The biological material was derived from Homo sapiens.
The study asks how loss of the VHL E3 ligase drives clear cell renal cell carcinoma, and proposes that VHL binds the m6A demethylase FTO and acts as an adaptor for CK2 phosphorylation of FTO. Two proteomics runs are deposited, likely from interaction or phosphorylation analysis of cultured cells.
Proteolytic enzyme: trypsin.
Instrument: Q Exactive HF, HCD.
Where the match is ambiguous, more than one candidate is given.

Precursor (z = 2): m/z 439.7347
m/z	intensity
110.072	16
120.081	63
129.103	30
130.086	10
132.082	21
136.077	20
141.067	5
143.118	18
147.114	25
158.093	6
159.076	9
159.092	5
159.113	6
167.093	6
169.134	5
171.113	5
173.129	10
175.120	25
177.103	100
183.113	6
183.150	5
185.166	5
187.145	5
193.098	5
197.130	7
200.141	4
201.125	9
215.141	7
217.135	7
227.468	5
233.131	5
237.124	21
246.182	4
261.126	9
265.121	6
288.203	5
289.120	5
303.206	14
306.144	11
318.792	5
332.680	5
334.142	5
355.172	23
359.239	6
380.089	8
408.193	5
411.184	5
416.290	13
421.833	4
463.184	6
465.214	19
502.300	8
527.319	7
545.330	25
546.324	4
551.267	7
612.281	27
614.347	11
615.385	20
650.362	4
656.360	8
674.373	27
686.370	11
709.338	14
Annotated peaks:
120.081,imm. F
129.103,y1-H2O
130.086,y1-NH3
147.114,y1
177.103,a1
246.182,y2
303.206,y3
306.144,a2
334.142,b2
416.290,y4
463.184,b3
527.319,y5-H2O
545.330,y5
656.360,y6-H2O
674.373,y6
Sequences that fit: {"[Carbamidomethyl]-FEELGVK": 0.85}
Modifications: carbamidomethylation on the N-terminus
Molecular formula: C40H63N9O13
Theoretical neutral mass: 877.4545 Da
Explained intensity: 43%
Protein: Lactoylglutathione lyase (GLO1, Q04760)
Taxon: Homo sapiens
Precursor neutral mass: 877.455 Da